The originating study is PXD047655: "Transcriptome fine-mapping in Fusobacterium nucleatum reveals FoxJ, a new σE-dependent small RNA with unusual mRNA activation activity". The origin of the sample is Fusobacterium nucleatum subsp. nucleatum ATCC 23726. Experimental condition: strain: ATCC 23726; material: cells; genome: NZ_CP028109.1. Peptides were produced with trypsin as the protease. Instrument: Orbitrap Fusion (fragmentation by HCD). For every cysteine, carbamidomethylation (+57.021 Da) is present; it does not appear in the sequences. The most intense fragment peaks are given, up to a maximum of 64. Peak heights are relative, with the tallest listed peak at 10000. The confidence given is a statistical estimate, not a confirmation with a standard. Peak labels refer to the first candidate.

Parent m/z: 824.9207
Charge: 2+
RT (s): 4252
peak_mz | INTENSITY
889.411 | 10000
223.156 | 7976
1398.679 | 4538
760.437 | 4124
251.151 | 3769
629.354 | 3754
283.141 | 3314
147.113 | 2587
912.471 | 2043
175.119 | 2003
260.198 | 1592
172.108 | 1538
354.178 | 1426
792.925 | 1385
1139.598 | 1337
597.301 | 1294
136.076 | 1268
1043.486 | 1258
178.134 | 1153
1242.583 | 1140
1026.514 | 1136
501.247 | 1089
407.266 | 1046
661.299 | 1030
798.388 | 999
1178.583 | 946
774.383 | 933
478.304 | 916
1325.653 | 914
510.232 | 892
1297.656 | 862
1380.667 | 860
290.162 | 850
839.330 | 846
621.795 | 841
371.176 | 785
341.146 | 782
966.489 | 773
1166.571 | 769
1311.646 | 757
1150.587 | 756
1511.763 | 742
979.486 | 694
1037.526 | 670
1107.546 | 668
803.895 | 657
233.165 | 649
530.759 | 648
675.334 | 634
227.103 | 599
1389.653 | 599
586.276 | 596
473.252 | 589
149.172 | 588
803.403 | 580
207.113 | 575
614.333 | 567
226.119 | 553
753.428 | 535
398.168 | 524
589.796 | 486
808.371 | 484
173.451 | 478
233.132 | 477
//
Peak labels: [(175.119, "y1+"), (223.156, "a2+"), (251.151, "b2+"), (283.141, "int NPA"), (398.168, "int NPAD"), (510.232, "b5+"), (629.354, "y5+"), (798.388, "y7-NH3+"), (912.471, "y8+"), (1026.514, "y9+"), (1139.598, "y10+"), (1311.646, "y12+"), (1380.667, "y13-H2O+"), (1398.679, "y13+"), (1511.763, "y14+")]
Suggested sequence: HISGDINPADLGFHR
P(correct): 90%
Mods: none | Formula: C72H109N23O22 | Mass error: +9.1 ppm | Bonds covered: 8 of 14 | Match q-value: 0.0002 | Protein: Ribonuclease H1 N-terminal domain-containing protein (HMPREF0397_0074, D5RA39) | Position in protein: 202-216 | Species: Fusobacterium nucleatum | Measured neutral mass: 1647.827 Da
Probably mixed in: M(ox)IREDIDPGQAFIK (2+), giving y1+ 147.113, y2+ 260.198, y3+ 407.266, y4+ 478.304, b5+ 661.299, y7+ 760.437, b6+ 774.383, b7+ 889.411, b9+ 1043.486, b11+ 1242.583, b12+ 1389.653